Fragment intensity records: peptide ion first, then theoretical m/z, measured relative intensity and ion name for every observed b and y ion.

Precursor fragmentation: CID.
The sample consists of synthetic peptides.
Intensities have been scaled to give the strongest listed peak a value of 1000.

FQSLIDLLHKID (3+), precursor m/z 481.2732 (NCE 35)
188.1155 [1] (y3++);
247.1288 [18] (y2);
256.6450 [17] (y4++);
276.1343 [230] (b2);
313.1870 [25] (y5++);
363.1663 [19] (b3);
369.7291 [96] (y6++);
375.2238 [24] (y3);
427.2425 [43] (y7++);
512.2827 [92] (y4);
534.2979 [7] (b9++);
540.3266 [111] (y9++);
583.8426 [1000] (y10++);
589.3344 [7] (b5);
598.3453 [26] (b10++);
625.3668 [32] (y5);
647.8719 [76] (y11++);
654.8873 [25] (b11++);
704.3614 [33] (b6);
738.4509 [10] (y6);
817.4454 [20] (b7);
853.4778 [7] (y7);
930.5295 [2] (b8);
966.5618 [5] (y8)

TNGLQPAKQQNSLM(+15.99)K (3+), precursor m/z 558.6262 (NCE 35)
204.1198 [11] (y3++);
216.0979 [70] (b2);
247.6358 [2] (y4++);
273.1194 [83] (b3);
294.1482 [13] (y2);
386.2034 [89] (b4);
407.2323 [17] (y3);
432.7158 [36] (y7++);
469.7563 [38] (b9++);
494.2643 [53] (y4);
496.7633 [138] (y8++);
514.2620 [147] (b5);
532.2819 [180] (y9++);
533.7856 [47] (b10++);
580.8082 [1000] (y10++);
608.3073 [41] (y5);
611.3148 [8] (b6);
634.3231 [27] (b12++);
644.8375 [401] (y11++);
682.3519 [21] (b7);
701.3796 [194] (y12++);
729.8903 [877] (y13++);
736.3658 [59] (y6);
764.3828 [38] (b14++);
810.4468 [8] (b8);
864.4244 [28] (y7);
938.5054 [7] (b9);
1063.5564 [3] (y9);
1160.6093 [1] (y10)

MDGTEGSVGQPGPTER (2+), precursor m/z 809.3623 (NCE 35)
247.0747 [1] (b2);
304.0962 [9] (b3);
304.1616 [9] (y2);
405.1439 [8] (b4);
405.2092 [8] (y3);
421.2118 [1] (y8++);
502.2620 [38] (y4);
514.2620 [2] (y10++);
534.1865 [19] (b5);
559.2834 [30] (y5);
591.2079 [6] (b6);
607.2940 [7] (y12++);
656.3362 [1000] (y6);
678.2399 [14] (b7);
686.3286 [32] (y14++);
743.8420 [6] (y15++);
777.3083 [72] (b8);
784.3948 [67] (y7);
834.3298 [18] (b9);
841.4163 [360] (y8);
940.4847 [83] (y9);
962.3884 [331] (b10);
1027.5167 [45] (y10);
1059.4412 [12] (b11);
1084.5382 [126] (y11);
1116.4626 [24] (b12);
1213.5154 [44] (b13);
1213.5808 [44] (y12);
1314.5631 [5] (b14);
1314.6284 [5] (y13);
1371.6499 [2] (y14);
1443.6056 [17] (b15);
1486.6769 [1] (y15)

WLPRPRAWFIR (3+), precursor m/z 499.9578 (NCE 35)
175.1190 [122] (y1);
218.1394 [4] (y3++);
277.1659 [10] (b4++);
288.2030 [26] (y2);
300.1707 [82] (b2);
311.1790 [9] (y4++);
325.6923 [17] (b5++);
346.6976 [1] (y5++);
397.2234 [40] (b3);
403.7428 [125] (b6++);
424.7481 [19] (y6++);
435.2714 [59] (y3);
439.2614 [50] (b7++);
473.2745 [190] (y7++);
551.3251 [10] (y8++);
553.3245 [31] (b4);
599.8514 [1000] (y9++);
605.8353 [274] (b9++);
621.3508 [76] (y4);
650.3773 [31] (b5);
656.3935 [80] (y10++);
662.3773 [312] (b10++);
692.3879 [126] (y5);
806.4784 [4] (b6);
848.4890 [3] (y6);
877.5155 [3] (b7);
945.5417 [15] (y7);
1210.6632 [6] (b9)